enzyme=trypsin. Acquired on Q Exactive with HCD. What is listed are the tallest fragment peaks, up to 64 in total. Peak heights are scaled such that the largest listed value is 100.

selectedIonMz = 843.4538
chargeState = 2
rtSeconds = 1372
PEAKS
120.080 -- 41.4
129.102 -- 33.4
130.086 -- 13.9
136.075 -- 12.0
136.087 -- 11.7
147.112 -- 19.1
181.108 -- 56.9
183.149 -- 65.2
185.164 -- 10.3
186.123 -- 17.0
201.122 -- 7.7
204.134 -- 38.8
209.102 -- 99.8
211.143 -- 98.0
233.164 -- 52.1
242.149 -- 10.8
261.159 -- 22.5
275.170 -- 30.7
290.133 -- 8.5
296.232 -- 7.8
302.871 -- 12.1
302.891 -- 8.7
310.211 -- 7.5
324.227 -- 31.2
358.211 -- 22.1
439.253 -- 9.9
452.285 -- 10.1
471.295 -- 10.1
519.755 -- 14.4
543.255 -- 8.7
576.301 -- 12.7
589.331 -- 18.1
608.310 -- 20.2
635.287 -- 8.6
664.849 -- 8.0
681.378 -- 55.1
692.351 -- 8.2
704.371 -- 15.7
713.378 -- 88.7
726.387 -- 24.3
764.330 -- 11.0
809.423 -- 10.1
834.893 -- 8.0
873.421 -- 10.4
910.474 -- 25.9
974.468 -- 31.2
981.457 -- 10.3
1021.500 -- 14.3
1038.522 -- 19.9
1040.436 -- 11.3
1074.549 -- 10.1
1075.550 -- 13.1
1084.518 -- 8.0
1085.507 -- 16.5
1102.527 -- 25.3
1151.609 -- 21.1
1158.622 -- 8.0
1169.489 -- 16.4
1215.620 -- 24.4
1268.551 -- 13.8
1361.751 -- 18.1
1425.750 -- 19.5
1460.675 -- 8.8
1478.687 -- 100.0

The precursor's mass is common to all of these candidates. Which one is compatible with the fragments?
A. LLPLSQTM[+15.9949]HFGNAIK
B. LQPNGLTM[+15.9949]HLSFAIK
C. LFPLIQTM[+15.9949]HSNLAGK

LFPLIQTM[+15.9949]HSNLAGK, choice C. A count of matched b and y ions gives 2 for A, 2 for B and 16 for C.

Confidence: 99%
Fragment matches:
147.112,y1
204.134,y2
275.170,y3
589.331,y6
726.387,y7
873.421,y8
974.468,y9
1102.527,y10
1215.620,y11
608.310,y11++
664.849,y12++
1425.750,y13
713.378,y13++
261.159,b2
358.211,b3
471.295,b4
129.102,y1-H2O
130.086,y1-NH3
186.123,y2-H2O
809.423,y8-CH4SO
910.474,y9-CH4SO
1084.518,y10-H2O
1085.507,y10-NH3
543.255,y10-NH3++
1151.609,y11-CH4SO
1361.751,y13-CH4SO
681.378,y13-CH4SO++
704.371,y13-H2O++
233.164,a2
242.149,internal-LAG
324.227,internal-PLI
452.285,internal-PLIQ
120.080,F immonium